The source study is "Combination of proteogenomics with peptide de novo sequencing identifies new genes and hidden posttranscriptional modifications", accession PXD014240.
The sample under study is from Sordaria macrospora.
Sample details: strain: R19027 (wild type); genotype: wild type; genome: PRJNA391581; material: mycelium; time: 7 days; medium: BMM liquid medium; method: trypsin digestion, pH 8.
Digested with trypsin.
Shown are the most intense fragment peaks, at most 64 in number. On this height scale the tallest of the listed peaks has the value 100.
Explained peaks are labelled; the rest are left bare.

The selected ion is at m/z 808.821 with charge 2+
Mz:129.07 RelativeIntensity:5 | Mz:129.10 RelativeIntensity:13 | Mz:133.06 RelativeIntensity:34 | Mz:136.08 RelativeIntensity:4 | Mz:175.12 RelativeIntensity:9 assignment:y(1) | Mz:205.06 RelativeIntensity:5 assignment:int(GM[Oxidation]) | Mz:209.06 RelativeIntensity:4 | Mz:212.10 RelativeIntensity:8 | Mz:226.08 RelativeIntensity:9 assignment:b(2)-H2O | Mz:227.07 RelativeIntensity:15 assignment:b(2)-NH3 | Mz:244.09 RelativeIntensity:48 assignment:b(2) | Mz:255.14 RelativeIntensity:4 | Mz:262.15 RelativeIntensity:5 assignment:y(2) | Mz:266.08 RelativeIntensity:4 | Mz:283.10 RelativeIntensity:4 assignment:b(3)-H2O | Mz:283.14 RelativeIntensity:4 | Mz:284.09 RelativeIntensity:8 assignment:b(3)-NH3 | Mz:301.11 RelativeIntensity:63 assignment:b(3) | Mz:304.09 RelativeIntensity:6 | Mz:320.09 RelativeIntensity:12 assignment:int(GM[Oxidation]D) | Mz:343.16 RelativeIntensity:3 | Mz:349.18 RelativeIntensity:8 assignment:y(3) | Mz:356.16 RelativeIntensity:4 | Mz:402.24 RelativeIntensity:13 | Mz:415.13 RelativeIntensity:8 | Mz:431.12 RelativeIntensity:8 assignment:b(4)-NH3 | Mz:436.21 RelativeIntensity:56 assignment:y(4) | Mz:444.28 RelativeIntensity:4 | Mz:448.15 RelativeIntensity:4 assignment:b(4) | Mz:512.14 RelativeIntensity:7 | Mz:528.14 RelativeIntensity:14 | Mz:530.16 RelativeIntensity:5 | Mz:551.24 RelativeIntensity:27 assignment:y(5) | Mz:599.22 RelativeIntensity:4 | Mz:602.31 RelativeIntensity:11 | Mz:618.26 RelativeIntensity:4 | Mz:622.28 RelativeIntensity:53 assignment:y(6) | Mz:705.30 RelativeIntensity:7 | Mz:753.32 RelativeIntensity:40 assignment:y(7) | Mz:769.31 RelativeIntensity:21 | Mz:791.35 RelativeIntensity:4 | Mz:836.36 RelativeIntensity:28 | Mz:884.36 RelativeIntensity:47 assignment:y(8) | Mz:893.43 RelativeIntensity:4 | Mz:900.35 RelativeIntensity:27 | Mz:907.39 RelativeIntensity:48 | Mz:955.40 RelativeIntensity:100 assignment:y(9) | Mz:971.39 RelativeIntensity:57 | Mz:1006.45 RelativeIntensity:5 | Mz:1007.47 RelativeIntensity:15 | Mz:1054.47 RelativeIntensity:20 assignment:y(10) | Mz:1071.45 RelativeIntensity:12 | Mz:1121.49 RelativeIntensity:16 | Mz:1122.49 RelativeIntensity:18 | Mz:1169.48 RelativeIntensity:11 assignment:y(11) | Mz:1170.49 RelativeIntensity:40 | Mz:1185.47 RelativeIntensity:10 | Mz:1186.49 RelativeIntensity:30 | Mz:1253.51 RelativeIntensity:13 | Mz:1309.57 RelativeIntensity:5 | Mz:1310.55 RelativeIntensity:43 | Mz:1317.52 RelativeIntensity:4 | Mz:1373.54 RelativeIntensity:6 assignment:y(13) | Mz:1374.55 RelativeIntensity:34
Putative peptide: DQGM[Oxidation]DVAMMADSSSR (confidence 0.99)
PTMs: oxidation on M4
Formula: C60H101N19O27S3
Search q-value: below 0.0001
From protein: V-type proton ATPase catalytic subunit A (SMACR_07533, A0A8S8ZUJ3)
Order not fixed by the main ion series: D1-Q2